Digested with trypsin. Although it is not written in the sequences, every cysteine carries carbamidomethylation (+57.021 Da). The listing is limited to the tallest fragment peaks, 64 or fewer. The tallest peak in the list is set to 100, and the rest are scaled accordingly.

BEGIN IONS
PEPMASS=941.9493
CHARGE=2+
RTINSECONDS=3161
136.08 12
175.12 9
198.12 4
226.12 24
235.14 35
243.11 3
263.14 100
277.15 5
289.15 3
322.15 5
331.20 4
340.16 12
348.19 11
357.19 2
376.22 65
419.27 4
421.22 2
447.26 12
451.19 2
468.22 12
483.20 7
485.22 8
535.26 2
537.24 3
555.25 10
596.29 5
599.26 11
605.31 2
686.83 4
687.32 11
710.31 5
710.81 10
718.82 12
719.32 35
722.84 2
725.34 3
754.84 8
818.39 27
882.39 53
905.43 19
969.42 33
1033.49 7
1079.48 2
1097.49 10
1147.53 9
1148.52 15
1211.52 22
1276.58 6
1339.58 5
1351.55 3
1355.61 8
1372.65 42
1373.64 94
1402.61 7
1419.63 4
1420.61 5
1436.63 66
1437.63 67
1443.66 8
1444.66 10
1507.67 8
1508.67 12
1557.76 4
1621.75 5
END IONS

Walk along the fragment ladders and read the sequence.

The precursor appears at m/z 941.9493 with charge 2+; its neutral mass is 1881.884 Da.

The y series is read from the C-terminus and starts from water plus a proton (19.018):
y1 175.12: +156.10 = R
y2 322.15: +147.03 = M(+15.99)
y3 485.22: +163.07 = Y
y4 599.26: +114.04 = N
y6 882.39: +283.13 = maybe P + W; order not shown
y7 969.42: +87.03 = S
y8 1097.49: +128.07 = Q
y9 1211.52: +114.03 = N
y10 1339.58: +128.06 = Q
y11 1436.63: +97.05 = P
y12 1507.67: +71.04 = A
The whole peptide (MH+) lies 375.22 above the last y ion, matching a gap (residues unknown)

The b ladder begins at 1.007 (a proton) and is read from the N-terminus:
b2 263.14: +262.13 = maybe V + Y; order not shown
b3 376.22: +113.08 = L/I
b4 447.26: +71.04 = A

Result: [262.13 Da]LAPQNQS[283.13 Da]NYM[Oxidation]R, incomplete where a mass is shown. Any L could be I.

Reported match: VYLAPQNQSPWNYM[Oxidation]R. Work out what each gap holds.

262.13 = VY (calculated 262.132)
283.13 = PW (calculated 283.132)
The whole peptide comes to 1881.883 Da, against 1881.884 measured.

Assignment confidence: 99%
Fragment annotation:
mz,ion
136.08,Imm-Y
175.12,y1
198.12,internal-PQ-CO
226.12,internal-PQ
235.14,a2
243.11,internal-QN
263.14,b2
277.15,internal-YL
322.15,y2
340.16,internal-PQN
348.19,internal-YLA
376.22,b3
419.27,a4
421.22,y3-CH4SO
447.26,b4
468.22,internal-PQNQ
485.22,y3
535.26,y4-CH4SO
555.25,internal-PQNQS
599.26,y4
686.83,y11-CH4SO^2
710.31,y11-NH3^2
718.82,y11^2
818.39,y6-CH4SO
882.39,y6
905.43,y7-CH4SO
969.42,y7
1033.49,y8-CH4SO
1079.48,y8-H2O
1097.49,y8
1147.53,y9-CH4SO
1211.52,y9
1339.58,y10
1372.65,y11-CH4SO
1419.63,y11-NH3
1436.63,y11
1437.63,y11 iso1
1507.67,y12
1508.67,y12 iso1